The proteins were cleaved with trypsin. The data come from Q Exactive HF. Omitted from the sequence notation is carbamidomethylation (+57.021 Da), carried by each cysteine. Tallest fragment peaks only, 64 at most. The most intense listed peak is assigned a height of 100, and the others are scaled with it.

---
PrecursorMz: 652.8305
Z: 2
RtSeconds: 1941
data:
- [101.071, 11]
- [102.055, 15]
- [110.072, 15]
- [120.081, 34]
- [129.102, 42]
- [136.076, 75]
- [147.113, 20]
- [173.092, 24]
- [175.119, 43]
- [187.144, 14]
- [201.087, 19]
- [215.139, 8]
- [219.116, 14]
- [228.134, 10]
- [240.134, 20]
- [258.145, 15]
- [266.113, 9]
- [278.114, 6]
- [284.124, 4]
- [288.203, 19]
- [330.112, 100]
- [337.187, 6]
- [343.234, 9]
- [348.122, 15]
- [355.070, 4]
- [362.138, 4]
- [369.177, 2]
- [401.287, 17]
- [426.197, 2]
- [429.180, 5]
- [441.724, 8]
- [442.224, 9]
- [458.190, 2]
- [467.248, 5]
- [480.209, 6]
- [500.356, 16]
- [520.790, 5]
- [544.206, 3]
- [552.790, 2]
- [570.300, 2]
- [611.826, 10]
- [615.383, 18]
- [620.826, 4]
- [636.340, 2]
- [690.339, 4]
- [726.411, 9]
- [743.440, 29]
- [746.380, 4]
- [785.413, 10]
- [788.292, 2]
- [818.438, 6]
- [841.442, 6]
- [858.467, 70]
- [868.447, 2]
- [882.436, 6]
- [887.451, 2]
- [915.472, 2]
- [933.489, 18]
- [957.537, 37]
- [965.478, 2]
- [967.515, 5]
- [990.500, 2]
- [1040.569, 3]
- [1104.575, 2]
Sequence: EAM[Oxidation]VDQDVILR
Estimated confidence: secure
Modified residues: oxidation on M3; Formula: C54H93N15O20S; Calculated monoisotopic mass: 1303.6442 Da; Intensity explained: 54%; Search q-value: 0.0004; Measured neutral mass: 1303.646 Da
Annotation: 101.071 imm Q | 102.055 a1 | 173.092 a2 | 175.119 y1 | 201.087 b2 | 284.124 b3-CH4SO | 288.203 y2 | 330.112 b3-H2O | 348.122 b3 | 362.138 internal M[Oxidation]VD | 401.287 y3 | 429.180 b4-H2O | 458.190 internal VDQD | 500.356 y4 | 520.790 y9-CH4SO²⁺ | 544.206 b5-H2O | 552.790 y9²⁺ | 615.383 y5 | 620.826 prec-CH4SO²⁺ | 726.411 y6-NH3 | 743.440 y6 | 841.442 y7-NH3 | 858.467 y7 | 957.537 y8 | 1040.569 y9-CH4SO | 1104.575 y9